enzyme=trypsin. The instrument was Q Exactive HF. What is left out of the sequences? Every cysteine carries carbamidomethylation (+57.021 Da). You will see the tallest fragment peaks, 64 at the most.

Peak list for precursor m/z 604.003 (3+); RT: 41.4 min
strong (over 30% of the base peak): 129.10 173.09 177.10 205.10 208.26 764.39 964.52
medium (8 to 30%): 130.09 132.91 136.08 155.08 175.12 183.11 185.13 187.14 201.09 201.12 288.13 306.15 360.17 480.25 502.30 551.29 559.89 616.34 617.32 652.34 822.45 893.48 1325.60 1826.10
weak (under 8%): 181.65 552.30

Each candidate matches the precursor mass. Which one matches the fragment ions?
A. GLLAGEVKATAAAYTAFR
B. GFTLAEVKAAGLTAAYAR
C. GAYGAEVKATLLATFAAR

The answer is B.

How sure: firm
What each peak is:
175.12,y1
480.25,y4
551.29,y5
652.34,y6
822.45,y8
893.48,y9
964.52,y10
205.10,b2
306.15,b3
288.13,b3-H2O
177.10,a2
155.08,internal-TA-H2O
173.09,internal-TA
185.13,internal-LA
201.09,internal-AE
136.08,immonium Y